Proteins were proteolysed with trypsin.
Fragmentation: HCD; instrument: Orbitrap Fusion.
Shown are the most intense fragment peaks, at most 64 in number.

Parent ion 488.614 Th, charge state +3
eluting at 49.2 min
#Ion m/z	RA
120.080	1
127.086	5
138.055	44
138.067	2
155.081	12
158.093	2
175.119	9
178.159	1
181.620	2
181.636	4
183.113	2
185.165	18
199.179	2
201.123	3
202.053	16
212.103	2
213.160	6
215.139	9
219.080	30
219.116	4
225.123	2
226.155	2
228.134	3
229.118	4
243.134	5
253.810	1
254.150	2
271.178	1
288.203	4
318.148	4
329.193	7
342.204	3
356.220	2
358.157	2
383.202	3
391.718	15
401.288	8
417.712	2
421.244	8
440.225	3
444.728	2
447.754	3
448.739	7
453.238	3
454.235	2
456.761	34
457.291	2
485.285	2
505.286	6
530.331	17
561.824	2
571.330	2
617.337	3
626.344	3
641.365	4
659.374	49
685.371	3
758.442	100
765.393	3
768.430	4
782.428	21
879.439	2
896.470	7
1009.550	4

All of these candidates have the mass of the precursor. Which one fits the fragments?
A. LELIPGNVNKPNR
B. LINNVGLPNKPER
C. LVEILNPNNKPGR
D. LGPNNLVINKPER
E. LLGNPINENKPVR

Selected: C, LVEILNPNNKPGR.

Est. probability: 99%
Identified fragments: 158.093 = y(1)-NH3, 175.119 = y(1), 185.165 = a(2), 213.160 = b(2), 329.193 = y(3), 342.204 = b(3), 356.220 = int(EIL), 383.202 = y(7)-NH3²⁺, 391.718 = y(7)²⁺, 440.225 = y(8)-NH3²⁺, 448.739 = y(8)²⁺, 457.291 = y(4), 505.286 = y(9)²⁺, 561.824 = y(10)²⁺, 571.330 = y(5), 617.337 = y(11)-H2O²⁺, 626.344 = y(11)²⁺, 685.371 = y(6), 765.393 = y(7)-NH3, 782.428 = y(7), 879.439 = y(8)-NH3, 896.470 = y(8), 1009.550 = y(9)
Likely co-fragmented peptide: AM[Oxidation]VEELLR/2 at m/z 488.76, with 219.080 = b(2), 288.203 = y(2), 318.148 = b(3), 401.288 = y(3), 530.331 = y(4), 659.374 = y(5), 758.442 = y(6)